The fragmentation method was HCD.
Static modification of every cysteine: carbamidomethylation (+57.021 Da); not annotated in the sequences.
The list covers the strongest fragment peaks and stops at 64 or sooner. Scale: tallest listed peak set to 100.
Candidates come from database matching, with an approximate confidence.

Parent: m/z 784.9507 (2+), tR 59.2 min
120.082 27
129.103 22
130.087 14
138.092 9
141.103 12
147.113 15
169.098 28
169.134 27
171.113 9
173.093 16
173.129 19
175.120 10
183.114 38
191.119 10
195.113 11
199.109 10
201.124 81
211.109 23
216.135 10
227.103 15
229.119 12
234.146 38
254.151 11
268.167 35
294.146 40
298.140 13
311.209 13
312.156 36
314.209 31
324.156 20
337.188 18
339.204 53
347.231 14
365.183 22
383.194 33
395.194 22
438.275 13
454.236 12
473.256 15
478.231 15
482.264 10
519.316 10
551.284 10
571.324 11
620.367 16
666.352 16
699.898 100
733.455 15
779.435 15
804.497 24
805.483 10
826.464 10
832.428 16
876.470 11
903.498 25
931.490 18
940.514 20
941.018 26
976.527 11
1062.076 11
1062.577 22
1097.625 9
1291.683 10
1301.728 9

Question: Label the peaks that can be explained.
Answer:
m/z 699.90: y14++
m/z 234.15: y2
m/z 268.17: b3
m/z 804.50: y8
m/z 129.10: y1-H2O
m/z 395.19: int PPEA
m/z 324.16: int PPE
m/z 620.37: y6
m/z 666.35: b7
m/z 147.11: y1
m/z 733.46: y7
m/z 347.23: y3
m/z 130.09: y1-NH3
m/z 298.14: int PEA
m/z 519.32: y5
m/z 216.14: y2-H2O
m/z 171.11: b2
m/z 1301.73: y13

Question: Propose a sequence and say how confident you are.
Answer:
1) AVPPEATVAITTALSK: high, 99%

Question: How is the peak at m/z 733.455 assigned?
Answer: That peak, m/z 733.455, is y7: the last 7 residues (ITTALSK), charge 1+.

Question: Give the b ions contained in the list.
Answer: b2, b3 and b7.

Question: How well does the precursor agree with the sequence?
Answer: The theoretical m/z is 784.9483, which gives an error of +3.0 ppm.

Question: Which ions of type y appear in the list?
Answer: y1, y2, y3, y5, y6, y7, y8, y13 and y14.